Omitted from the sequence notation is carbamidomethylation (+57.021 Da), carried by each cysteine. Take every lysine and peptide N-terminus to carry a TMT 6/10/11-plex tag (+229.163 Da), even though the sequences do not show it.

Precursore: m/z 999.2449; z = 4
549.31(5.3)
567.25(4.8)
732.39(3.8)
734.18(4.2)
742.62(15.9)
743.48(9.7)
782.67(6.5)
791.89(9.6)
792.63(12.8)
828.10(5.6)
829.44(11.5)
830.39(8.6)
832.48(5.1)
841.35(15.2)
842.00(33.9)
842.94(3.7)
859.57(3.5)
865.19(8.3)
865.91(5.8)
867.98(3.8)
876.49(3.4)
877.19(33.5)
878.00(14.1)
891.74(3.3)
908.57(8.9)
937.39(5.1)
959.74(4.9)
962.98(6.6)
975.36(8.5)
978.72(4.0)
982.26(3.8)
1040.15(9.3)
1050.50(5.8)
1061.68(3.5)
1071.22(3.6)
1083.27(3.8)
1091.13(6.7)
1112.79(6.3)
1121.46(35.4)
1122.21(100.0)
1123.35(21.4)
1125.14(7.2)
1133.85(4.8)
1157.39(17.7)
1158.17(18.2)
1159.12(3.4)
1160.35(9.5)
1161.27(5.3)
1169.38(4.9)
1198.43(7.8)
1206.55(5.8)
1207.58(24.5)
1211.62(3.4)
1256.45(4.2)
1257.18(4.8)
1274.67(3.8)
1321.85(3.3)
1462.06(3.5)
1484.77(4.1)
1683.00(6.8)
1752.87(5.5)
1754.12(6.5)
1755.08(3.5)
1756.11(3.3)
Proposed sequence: LAS[+79.9663]PSGSTSSGLEVVAPEVTSAPVSGPGILDDSATICR
Posterior probability: 25%
Could also be: LASPSGSTS[+79.9663]SGLEVVAPEVTSAPVSGPGILDDSATICR 15%; LASPSGSTSS[+79.9663]GLEVVAPEVTSAPVSGPGILDDSATICR 15%; LASPSGS[+79.9663]TSSGLEVVAPEVTSAPVSGPGILDDSATICR 15%
Too few site-determining ions to place the modification firmly.
Observed mass: 3992.950 Da
Explained peaks (best match): 549.31: y4; 937.39: y8; 1050.50: y9; 829.44: y16++; 865.19: y17++; 908.57: y18++; 1121.46: y22++; 1157.39: y23++; 1206.55: y24++; 742.62: b13++; 791.89: b14++; 841.35: b15++; 1752.87: b16; 877.19: b16++; 1133.85: b21++; 1484.77: b14-H3PO4; 1160.35: b22-H2O++

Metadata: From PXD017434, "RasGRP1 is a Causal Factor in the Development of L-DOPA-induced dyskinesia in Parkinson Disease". The material is from Mus musculus. The sample: material: striatum; treatment: L-DOPA; extract: phosphopeptide enrichment (Fe-NTA). The enzyme used for digestion was trypsin. Note that the data were acquired on Orbitrap Fusion with CID fragmentation. Low-resolution MS/MS; allow 0.5 m/z on fragment masses.